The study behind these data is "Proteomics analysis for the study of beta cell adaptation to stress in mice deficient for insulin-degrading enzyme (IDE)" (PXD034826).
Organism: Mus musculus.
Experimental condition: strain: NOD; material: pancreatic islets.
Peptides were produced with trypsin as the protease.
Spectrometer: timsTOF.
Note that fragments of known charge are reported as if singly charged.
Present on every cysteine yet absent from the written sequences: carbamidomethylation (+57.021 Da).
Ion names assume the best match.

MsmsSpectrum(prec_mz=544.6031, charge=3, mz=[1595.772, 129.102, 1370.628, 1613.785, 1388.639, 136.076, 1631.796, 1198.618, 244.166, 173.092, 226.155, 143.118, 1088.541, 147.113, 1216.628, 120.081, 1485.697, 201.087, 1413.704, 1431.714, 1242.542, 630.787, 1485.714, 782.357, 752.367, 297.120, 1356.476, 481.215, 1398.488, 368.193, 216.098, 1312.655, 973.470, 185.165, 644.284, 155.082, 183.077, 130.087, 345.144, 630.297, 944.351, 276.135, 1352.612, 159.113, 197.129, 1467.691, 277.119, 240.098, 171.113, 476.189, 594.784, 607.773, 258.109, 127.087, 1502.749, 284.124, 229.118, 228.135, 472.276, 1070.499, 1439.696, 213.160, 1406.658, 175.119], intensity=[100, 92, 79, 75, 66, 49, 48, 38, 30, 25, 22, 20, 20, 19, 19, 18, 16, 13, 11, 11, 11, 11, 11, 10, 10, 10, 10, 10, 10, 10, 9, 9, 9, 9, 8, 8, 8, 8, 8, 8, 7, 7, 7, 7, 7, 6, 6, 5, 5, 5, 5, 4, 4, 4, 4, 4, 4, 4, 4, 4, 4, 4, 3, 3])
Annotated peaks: 147.113 -> y1; 244.166 -> y2; 1216.628 -> y10; 1431.714 -> y12; 1502.749 -> y13; 201.087 -> b2; 1388.639 -> b12; 1485.697 -> b13; 129.102 -> y1-H2O; 130.087 -> y1-NH3; 226.155 -> y2-H2O; 1198.618 -> y10-H2O; 1312.655 -> y11-H2O; 1413.704 -> y12-H2O; 1485.714 -> y13-NH3; 183.077 -> b2-H2O; 284.124 -> b3-H2O; 1242.542 -> b11-H2O; 1370.628 -> b12-H2O; 1467.691 -> b13-H2O; 173.092 -> a2; 1631.796 -> precursor
Leading candidate: EATNPPIIQEEKPK plus a calcium ion in place of two protons (+37.947 Da), site not determined
ID confidence: less likely, 35%
Lower-ranked matches: none of these, more likely than not, 65%
Neutral mass: 1630.787 Da